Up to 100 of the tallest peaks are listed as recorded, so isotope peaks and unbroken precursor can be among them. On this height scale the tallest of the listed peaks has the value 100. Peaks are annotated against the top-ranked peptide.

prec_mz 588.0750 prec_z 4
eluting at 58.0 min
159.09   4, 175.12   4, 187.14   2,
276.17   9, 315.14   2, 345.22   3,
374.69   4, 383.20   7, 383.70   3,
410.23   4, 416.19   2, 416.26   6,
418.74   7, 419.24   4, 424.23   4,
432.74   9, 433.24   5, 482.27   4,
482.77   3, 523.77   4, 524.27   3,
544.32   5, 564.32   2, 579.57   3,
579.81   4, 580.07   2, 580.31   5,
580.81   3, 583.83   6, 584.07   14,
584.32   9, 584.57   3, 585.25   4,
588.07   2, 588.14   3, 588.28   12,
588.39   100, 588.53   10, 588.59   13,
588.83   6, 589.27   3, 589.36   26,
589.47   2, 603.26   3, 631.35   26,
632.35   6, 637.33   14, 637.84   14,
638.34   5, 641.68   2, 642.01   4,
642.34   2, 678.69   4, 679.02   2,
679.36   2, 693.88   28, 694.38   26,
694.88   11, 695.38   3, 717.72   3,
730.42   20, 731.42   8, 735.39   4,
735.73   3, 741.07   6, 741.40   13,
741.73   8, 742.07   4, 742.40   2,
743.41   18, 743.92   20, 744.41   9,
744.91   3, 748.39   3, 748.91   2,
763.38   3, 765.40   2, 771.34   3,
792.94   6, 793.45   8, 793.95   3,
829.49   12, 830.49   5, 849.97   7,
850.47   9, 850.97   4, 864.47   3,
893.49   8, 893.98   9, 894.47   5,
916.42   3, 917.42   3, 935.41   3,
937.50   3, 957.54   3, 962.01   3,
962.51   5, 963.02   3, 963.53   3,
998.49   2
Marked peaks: 175.12 y1, 276.17 y2, 523.77 y8 2+, 580.31 y9 2+, 637.33 y10 2+, 693.88 y11 2+, 743.41 y12 2+, 792.94 y13 2+, 849.97 y14 2+, 893.49 y15 2+, 962.01 y16 2+, 641.68 y16 3+, 741.07 y19 3+, 564.32 b5, 765.40 b7, 383.20 b7 2+, 864.47 b8, 432.74 b8 2+, 482.27 b9 2+, 916.42 y7-NH3, 374.69 b7-NH3 2+, 424.23 b8-NH3 2+, 583.83 p-NH3 4+, 159.09 immonium W, 383.70 b7 2+ 13C, 433.24 b8 2+ 13C, 482.77 b9 2+ 13C, 524.27 y8 2+ 13C, 580.81 y9 2+ 13C, 584.07 p-NH3 4+ 13C, 584.32 p-NH3 4+ 13C2, 584.57 p-NH3 4+ 13C3, 637.84 y10 2+ 13C, 638.34 y10 2+ 13C2, 642.01 y16 3+ 13C, 694.38 y11 2+ 13C, 694.88 y11 2+ 13C2, 695.38 y11 2+ 13C3, 741.40 y19 3+ 13C, 741.73 y19 3+ 13C2, 742.07 y19 3+ 13C3, 743.92 y12 2+ 13C, 744.41 y12 2+ 13C2, 744.91 y12 2+ 13C3, 793.45 y13 2+ 13C, 793.95 y13 2+ 13C2, 850.47 y14 2+ 13C, 850.97 y14 2+ 13C2, 893.98 y15 2+ 13C, 962.51 y16 2+ 13C, 963.02 y16 2+ 13C2
Likeliest peptide: KAVQHSNVVINLIGREWETR (prob. 99%)
Mass error: -0.2 ppm
Explained intensity: 50%
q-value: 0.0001
Organism: Mus musculus
Neutral mass: 2348.271 Da
Probably mixed in: ETTSTTWQVVSQAVAR [z=3] - 345.22 y3, 416.26 y4, 544.32 y5, 631.35 y6, 730.42 y7, 829.49 y8, 935.41 b8, 957.54 y9

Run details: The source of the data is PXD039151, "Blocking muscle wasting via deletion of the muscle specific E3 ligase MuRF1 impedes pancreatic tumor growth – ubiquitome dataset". Sample species: Mus musculus. The proteins underwent trypsin digestion. MS2 spectra: HCD, acquired on Orbitrap Fusion Lumos.